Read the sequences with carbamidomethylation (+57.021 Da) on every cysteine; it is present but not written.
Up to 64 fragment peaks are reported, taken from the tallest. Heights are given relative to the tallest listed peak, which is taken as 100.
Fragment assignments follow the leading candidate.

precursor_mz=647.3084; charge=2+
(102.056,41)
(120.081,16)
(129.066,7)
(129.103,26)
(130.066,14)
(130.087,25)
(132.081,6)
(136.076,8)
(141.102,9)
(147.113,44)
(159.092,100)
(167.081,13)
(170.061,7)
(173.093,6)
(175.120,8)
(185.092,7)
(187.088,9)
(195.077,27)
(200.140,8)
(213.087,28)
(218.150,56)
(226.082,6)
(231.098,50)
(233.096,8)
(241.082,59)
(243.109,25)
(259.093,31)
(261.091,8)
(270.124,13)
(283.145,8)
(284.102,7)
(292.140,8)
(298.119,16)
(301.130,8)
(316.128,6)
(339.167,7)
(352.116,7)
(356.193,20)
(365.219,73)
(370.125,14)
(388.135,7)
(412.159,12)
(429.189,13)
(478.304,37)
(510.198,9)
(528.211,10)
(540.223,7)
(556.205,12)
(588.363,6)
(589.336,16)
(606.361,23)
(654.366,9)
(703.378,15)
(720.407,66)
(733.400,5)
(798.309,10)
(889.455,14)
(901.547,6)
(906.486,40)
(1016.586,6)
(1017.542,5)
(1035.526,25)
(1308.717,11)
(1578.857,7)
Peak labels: a1 (102.056); immonium F (120.081); y1-H2O (129.103); y1-NH3 (130.087); y1 (147.113); immonium W (159.092); y2-H2O (200.140); y2 (218.150); a2 (231.098); b2-H2O (241.082); int. NQ (243.109); b2 (259.093); int. EW-H2O (298.119); int. WN (301.130); int. EW (316.128); int. NQL (356.193); y3 (365.219); b3-H2O (370.125); b3 (388.135); int. WNQ (429.189); y4 (478.304); b4-H2O (556.205); y5-NH3 (589.336); y5 (606.361); y6-NH3 (703.378); y6 (720.407); b6-H2O (798.309); y7-NH3 (889.455); y7 (906.486); y8 (1035.526)
Best hit: EEEWNQLFAK
Certainty: 99%
Also possible: none
PTMs: none
Elemental formula: C59H84N14O19
Error: -1.1 ppm
Share of listed intensity explained: 74%
Bond coverage: 8 of 9
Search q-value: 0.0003
From protein: Transketolase (SMACR_04018, A0A8S8ZPE7)
Protein positions: 310-319
Protein's organism: Sordaria macrospora
Neutral mass: 1292.602 Da
Order not fixed by the main ion series: none

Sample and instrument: The sample was sourced from Sordaria macrospora. Sample details: material: mycelium; medium: Sordaria Westergaard's medium with 50 nM biotin and 40 mg/L arginine; time: 4 days growth; treatment: biotin boost 10 µM, 30 min; extract: biotin affinity purification (Strep-Tactin). Digested with trypsin. Mass spectrometer: Q Exactive HF. Charge deconvolution was applied to those fragments whose charge was readable.